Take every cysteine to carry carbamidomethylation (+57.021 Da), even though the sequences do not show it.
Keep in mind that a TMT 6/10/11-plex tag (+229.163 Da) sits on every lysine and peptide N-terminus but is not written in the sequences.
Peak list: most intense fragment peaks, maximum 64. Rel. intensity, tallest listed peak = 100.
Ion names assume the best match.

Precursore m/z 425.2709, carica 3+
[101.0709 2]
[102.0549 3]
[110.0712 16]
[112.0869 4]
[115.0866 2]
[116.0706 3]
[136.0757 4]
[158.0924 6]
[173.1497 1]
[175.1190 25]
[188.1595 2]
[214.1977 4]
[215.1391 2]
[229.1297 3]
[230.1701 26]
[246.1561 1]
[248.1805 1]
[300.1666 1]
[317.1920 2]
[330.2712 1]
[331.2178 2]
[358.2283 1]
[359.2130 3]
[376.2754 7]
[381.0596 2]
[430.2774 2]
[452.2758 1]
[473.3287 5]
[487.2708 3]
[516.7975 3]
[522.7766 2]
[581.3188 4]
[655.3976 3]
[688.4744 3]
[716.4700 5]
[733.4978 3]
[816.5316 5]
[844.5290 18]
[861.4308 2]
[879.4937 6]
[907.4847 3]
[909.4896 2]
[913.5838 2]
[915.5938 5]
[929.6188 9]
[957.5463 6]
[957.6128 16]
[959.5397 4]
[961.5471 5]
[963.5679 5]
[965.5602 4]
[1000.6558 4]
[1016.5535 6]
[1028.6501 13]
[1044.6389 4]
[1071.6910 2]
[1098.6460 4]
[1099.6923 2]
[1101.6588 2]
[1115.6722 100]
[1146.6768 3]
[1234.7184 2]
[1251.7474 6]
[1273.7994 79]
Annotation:
y1: 175.1190
y2: 246.1561
y3: 317.1920
y4: 430.2774
y6: 915.5938
b1: 359.2130
b2: 716.4700
b3: 844.5290
b4: 957.6128
b5: 1028.6501
b6: 1099.6923
y1-NH3: 158.0924
y2-NH3: 229.1297
y3-NH3: 300.1666
a1: 331.2178
a2: 688.4744
a3: 816.5316
a4: 929.6188
a5: 1000.6558
a6: 1071.6910
parent: 1273.7994
Imm-Q: 101.0709
Imm-E: 102.0549
Imm-R-NH3: 112.0869
tag ion: 230.1701
Peptide matches:
* EKQLAAR: 99%
Modified residues: only the fixed ones | Formula: C50[13C]8H102N14[15N]2O15 | Theoretical neutral mass: 1272.7920 Da | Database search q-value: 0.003 | Stretches of unproven order: none

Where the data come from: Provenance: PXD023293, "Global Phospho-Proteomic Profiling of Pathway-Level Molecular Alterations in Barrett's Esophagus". The sample was prepared from Homo sapiens. Proteins were digested with trypsin. Instrument used: Q Exactive HF-X. Fragment m/z values are singly charged equivalents where a charge could be assigned, and as recorded otherwise.